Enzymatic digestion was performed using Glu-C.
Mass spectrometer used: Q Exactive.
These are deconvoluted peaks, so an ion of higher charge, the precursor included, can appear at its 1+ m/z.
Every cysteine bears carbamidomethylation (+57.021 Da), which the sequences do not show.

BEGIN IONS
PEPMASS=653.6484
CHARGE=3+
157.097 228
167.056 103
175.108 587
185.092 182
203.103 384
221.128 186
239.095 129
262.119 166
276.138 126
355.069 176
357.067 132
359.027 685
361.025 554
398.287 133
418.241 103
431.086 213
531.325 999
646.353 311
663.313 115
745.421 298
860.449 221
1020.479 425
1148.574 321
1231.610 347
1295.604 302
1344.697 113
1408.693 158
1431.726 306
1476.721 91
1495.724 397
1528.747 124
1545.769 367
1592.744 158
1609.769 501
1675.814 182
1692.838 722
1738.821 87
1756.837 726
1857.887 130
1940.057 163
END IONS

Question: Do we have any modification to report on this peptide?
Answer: Yes. Modification(s): oxidation on M7.

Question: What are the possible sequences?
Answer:
- TTFNSIM[+15.9949]KCDVDIRKD | secure

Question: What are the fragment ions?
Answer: y3+ (418.24); y4+ (531.33); y5+ (646.35); y6+ (745.42); y7+ (860.45); y8+ (1020.48); y9+ (1148.57); y10+ (1295.60); y11+ (1408.69); y12+ (1495.72); y13+ (1609.77); y14+ (1756.84); y15+ (1857.89); b2+ (203.10); y10-CH4SO+ (1231.61); y11-CH4SO+ (1344.70); y12-CH4SO+ (1431.73); y13-CH4SO+ (1545.77); y13-NH3+ (1592.74); y14-CH4SO+ (1692.84); y14-H2O+ (1738.82); b2-H2O+ (185.09); a2+ (175.11); internal-FN (262.12); internal-M[+15.9949]K (276.14); internal-IRK (398.29)

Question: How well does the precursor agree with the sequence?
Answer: The calculated m/z is 653.6485, so the error is -0.2 ppm.

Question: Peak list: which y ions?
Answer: y3, y4, y5, y6, y7, y8, y9, y10, y11, y12, y13, y14 and y15.

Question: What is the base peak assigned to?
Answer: The ion y4+ accounts for m/z 531.325: the last 4 residues (IRKD), charge 1+.